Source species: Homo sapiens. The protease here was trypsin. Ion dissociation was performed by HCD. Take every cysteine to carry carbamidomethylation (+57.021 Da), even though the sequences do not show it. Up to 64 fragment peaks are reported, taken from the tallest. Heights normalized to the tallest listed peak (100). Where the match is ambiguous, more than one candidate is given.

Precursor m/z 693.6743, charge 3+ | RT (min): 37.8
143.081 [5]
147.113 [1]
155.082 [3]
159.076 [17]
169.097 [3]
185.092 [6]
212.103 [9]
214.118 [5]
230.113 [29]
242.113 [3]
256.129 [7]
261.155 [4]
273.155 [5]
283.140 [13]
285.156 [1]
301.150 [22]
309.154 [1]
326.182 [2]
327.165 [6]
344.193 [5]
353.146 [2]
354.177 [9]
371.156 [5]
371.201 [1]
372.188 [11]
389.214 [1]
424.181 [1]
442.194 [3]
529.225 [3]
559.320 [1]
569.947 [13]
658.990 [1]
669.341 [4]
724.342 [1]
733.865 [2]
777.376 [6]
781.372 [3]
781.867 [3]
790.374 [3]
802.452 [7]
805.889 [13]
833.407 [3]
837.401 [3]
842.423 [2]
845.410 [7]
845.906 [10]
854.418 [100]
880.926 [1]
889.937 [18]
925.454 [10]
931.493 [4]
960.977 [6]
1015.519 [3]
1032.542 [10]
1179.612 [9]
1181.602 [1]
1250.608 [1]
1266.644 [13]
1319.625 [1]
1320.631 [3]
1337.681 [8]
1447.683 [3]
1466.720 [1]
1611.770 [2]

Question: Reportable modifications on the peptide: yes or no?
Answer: No reportable modification.

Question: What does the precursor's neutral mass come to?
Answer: In daltons, 2078.001, from (m/z − 1.00728) × 3.

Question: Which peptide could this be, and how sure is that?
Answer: SAAAAPGSEASFTESRGLQNK
Estimated confidence: confident

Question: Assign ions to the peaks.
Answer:
m/z 143.081: int. AA
m/z 147.113: y_1
m/z 155.082: int. PG
m/z 159.076: b_2
m/z 169.097: int. AP
m/z 212.103: b_3-H2O
m/z 214.118: int. AAA
m/z 230.113: b_3
m/z 242.113: int. PGS
m/z 261.155: y_2
m/z 273.155: a_4
m/z 283.140: b_4-H2O
m/z 285.156: int. AAAA
m/z 301.150: b_4
m/z 344.193: a_5
m/z 354.177: b_5-H2O
m/z 371.156: int. PGSE
m/z 371.201: y_3-H2O
m/z 372.188: b_5
m/z 389.214: y_3
m/z 442.194: int. PGSEA
m/z 529.225: int. PGSEAS
m/z 559.320: y_5
m/z 669.341: y_12^2
m/z 733.865: y_13^2
m/z 777.376: y_14^2
m/z 802.452: y_7
m/z 805.889: y_15^2
m/z 845.410: y_16-H2O^2
m/z 845.906: b_18^2
m/z 854.418: y_16^2
m/z 880.926: y_17-H2O^2
m/z 889.937: y_17^2
m/z 925.454: y_18^2
m/z 931.493: y_8
m/z 960.977: y_19^2
m/z 1015.519: y_9-NH3
m/z 1032.542: y_9
m/z 1179.612: y_10
m/z 1266.644: y_11
m/z 1337.681: y_12
m/z 1466.720: y_13

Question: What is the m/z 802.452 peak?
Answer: The peak at m/z 802.452 is the ion y_7, which here means the last 7 residues (SRGLQNK), charge 1+.

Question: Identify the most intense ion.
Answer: The signal at m/z 854.418 is annotated y_16^2: the last 16 residues (PGSEASFTESRGLQNK), charge 2+.

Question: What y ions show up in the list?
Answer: y1, y2, y3, y5, y7, y8, y9, y10, y11, y12, y13, y14, y15, y16, y17, y18 and y19.